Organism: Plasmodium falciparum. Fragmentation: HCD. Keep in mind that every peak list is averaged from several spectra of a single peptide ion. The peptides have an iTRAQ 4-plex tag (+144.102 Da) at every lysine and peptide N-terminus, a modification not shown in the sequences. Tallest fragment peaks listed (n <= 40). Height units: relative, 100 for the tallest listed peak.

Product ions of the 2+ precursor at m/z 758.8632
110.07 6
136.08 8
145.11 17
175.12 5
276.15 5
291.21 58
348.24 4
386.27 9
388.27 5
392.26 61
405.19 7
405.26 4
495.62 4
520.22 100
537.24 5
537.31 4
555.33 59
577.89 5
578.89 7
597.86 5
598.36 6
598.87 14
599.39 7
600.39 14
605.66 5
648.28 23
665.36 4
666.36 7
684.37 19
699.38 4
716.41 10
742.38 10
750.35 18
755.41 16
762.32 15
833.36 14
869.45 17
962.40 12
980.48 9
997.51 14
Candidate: MEDQNAEYTK - high, 99%
Formula: C58[13C]6H101N15[15N]2O23S
Bond coverage: 9 of 9
Peak assignments: 520.22: b3, 392.26: y2, 555.33: y3, 291.21: y1, 648.28: b4, 684.37: y4, 750.35: precursor-NH3++, 145.11: whole tag, 869.45: y6, 755.41: y5, 762.32: b5, 833.36: b6, 997.51: y7, 962.40: b7, 980.48: y7-NH3, 136.08: imm. Y, 405.19: b2, 666.36: y4-H2O, 276.15: b1, 537.31: y3-H2O